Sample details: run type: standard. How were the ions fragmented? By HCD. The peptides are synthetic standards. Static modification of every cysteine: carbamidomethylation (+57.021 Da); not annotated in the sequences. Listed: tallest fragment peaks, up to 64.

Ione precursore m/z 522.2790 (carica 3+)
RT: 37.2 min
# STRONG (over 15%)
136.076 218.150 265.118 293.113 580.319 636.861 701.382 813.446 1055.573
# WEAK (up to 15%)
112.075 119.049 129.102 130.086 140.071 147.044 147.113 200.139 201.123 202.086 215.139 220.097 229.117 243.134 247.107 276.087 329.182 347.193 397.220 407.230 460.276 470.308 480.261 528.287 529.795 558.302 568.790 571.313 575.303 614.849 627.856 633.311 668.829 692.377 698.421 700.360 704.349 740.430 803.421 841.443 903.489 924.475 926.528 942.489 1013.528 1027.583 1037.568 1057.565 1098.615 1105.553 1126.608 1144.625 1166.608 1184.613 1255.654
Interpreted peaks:
y11^2 636.861
imm(Y) 136.076
a2 265.118
y12^2 701.382
y2 218.150
y10^2 580.319
b2 293.113
y12-H2O^2 692.377
y4 460.276
y1 147.113
y8-NH3 942.489
y1-H2O 129.102
y1-NH3 130.086
y9^2 529.795
y2-NH3 201.123
y11-H2O^2 627.856
y2-H2O 200.139
y3-H2O 329.182
LT internal 215.139
y3 347.193
y8^2 480.261
y7 803.421
y5 575.303
EL internal 243.134
b9 1105.553
y10-H2O^2 571.313
y6 704.349
LTVR internal 470.308
VE internal 229.117
Best candidate: YELTVRVEDLEAK (high)
PTMs: none
Formula: C69H113N17O24
Theoretical neutral mass: 1563.8144 Da
Precursor error: +0.5 ppm
Share of listed intensity explained: 81%
Residues whose order the peaks leave open: none